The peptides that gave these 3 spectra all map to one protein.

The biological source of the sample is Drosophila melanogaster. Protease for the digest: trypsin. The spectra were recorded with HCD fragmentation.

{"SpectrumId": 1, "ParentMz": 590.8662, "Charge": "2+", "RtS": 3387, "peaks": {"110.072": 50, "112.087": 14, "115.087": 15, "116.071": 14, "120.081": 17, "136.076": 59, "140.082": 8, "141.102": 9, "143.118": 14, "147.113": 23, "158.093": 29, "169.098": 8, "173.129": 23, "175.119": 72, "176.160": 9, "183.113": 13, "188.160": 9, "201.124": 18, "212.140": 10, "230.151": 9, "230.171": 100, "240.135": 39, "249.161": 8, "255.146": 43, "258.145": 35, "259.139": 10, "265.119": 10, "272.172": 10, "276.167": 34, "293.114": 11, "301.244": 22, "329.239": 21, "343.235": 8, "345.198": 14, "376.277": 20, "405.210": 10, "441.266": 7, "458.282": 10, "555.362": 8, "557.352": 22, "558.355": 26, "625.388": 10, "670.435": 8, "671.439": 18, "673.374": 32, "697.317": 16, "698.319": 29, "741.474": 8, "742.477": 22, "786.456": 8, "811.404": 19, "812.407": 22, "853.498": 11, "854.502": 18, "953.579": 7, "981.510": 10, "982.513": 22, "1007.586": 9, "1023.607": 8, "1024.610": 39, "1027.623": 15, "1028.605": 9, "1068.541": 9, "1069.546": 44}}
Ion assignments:
y1 175.119
y2 272.172
b1 329.239
b3 557.352
b4 670.435
b5 741.474
y1-NH3 158.093
y2-NH3 255.146
a1 301.244
Imm-R-NH3 112.087
cleaved tag 230.171
Shortlist:
1. [+229.1629]-VVEIAPAPR 0.98

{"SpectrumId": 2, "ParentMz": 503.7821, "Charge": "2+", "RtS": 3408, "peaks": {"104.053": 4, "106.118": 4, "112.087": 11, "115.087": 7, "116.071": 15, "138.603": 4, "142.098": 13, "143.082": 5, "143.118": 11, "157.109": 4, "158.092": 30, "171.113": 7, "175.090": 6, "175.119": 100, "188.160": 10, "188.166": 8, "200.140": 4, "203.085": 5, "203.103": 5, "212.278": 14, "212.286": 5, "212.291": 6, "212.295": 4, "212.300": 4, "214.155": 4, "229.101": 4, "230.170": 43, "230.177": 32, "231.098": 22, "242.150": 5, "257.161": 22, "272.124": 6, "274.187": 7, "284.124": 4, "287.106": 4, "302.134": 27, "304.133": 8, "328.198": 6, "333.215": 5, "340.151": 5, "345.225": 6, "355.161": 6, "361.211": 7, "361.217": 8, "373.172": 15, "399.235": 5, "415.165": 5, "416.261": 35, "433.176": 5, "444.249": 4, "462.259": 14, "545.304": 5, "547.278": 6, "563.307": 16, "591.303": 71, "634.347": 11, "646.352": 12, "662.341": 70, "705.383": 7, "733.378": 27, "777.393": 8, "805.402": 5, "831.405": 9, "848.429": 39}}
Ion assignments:
y1 175.119
y2 274.187
y3 345.225
y4 416.261
y5 545.304
y6 646.352
b1 361.211
b2 462.259
b3 591.303
b4 662.341
b5 733.378
y1-H2O 157.109
y1-NH3 158.092
y2-NH3 257.161
y3-NH3 328.198
y4-NH3 399.235
b2-H2O 444.249
a1 333.215
a3 563.307
a4 634.347
a5 705.383
AA-CO internal 115.087
AA internal 143.082
AV-CO internal 143.118
AV internal 171.113
TE-CO internal 203.103
TE internal 231.098
AAV internal 242.150
EAA internal 272.124
TEA-H2O internal 284.124
TEA internal 302.134
TEAA internal 373.172
Imm-M 104.053
Imm-R-NH3 112.087
cleaved tag 230.170
Shortlist:
1. [+229.1629]-MTEAAVR 0.99

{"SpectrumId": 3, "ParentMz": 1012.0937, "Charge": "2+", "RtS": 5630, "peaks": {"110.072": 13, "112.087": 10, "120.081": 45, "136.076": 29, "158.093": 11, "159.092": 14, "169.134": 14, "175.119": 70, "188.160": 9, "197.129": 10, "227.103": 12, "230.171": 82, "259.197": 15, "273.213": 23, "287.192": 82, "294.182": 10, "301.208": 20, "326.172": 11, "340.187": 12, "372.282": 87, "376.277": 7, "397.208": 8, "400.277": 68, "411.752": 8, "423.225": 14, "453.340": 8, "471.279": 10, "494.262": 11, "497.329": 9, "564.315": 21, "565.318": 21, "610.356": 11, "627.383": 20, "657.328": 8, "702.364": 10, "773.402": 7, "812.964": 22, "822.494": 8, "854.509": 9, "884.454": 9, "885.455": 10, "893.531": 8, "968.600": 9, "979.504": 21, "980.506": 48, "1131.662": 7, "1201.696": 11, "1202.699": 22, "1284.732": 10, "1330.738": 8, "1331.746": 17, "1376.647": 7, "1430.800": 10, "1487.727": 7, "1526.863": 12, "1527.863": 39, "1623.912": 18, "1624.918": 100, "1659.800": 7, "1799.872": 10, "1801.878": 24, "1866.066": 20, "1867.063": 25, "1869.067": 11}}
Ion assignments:
y1 175.119
y5 627.383
y7 854.509
y10 1201.696
y11 1330.738
y13 1526.863
y14 1623.912
b1 287.192
b2 400.277
b3 497.329
b6 822.494
b7 893.531
y1-NH3 158.093
y5-NH3 610.356
a1 259.197
a2 372.282
PPV internal 294.182
PVE internal 326.172
IPE internal 340.187
PVEA internal 397.208
PPVE internal 423.225
PPVEA internal 494.262
PPVEAY internal 657.328
Imm-R-NH3 112.087
Imm-Y 136.076
cleaved tag 230.171
Shortlist:
1. [+229.1629]-GLPPVEAYLNIPELIR 0.99

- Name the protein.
  Pyruvate carboxylase (Pcb, Q0E9E2).

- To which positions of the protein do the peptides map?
  GLPPVEAYLNIPELIR (91-106), VVEIAPAPR (276-284), MTEAAVR (293-299).

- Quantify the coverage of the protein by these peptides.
  Coverage = 32/1197 residues = 3%.